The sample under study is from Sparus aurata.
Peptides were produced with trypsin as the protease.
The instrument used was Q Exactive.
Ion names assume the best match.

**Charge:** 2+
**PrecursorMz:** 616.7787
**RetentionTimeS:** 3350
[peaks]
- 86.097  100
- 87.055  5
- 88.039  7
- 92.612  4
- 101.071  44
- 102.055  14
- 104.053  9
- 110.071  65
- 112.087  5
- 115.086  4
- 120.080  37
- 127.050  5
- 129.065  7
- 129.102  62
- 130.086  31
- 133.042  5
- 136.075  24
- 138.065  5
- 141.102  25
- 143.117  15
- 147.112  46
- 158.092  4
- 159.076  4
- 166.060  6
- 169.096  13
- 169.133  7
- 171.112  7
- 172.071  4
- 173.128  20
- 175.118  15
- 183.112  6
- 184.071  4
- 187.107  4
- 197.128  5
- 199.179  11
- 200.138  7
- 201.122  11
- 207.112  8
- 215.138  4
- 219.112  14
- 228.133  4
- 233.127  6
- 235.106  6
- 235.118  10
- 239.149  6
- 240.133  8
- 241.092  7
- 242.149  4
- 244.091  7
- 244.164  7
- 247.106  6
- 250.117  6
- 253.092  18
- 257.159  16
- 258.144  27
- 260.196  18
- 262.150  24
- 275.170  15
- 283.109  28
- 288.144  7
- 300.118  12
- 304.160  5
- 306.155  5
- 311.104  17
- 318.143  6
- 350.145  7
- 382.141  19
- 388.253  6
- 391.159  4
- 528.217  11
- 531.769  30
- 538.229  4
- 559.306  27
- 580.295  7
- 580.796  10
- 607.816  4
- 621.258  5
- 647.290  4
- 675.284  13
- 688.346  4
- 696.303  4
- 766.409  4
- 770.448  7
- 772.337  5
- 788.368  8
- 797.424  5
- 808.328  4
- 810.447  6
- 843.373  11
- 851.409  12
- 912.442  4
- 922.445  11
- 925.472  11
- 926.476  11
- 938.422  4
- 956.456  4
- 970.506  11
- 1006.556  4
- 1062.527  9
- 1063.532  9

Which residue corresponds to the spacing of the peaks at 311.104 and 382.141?
It works out to 71.037, which fits alanine (A) (residue mass 71.037).

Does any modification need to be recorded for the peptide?
Yes. To be listed: oxidation on M1.

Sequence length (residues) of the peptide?
Number of residues: 10.

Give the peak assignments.
147.11 -> y1, 260.20 -> y2, 559.31 -> y5, 688.35 -> y6, 851.41 -> y7, 922.45 -> y8, 311.10 -> b2, 382.14 -> b3, 129.10 -> y1-H2O, 130.09 -> y1-NH3, 247.11 -> b2-CH4SO, 318.14 -> b3-CH4SO, 283.11 -> a2, 300.12 -> internal PSD, 86.10 -> immonium L/I, 88.04 -> immonium D, 102.06 -> immonium E, 104.05 -> immonium M, 136.08 -> immonium Y

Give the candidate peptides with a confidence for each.
M(+15.99)YAYEPSDIK
ID confidence: secure

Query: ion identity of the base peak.
The ion immonium L/I gives the peak at m/z 86.097; it corresponds to the immonium ion of leucine or isoleucine.

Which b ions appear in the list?
b2 and b3.

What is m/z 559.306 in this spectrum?
Ion: y5. m/z: 559.306. Corresponds to the last 5 residues (PSDIK), charge 1+.

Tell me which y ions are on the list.
y1, y2, y5, y6, y7 and y8.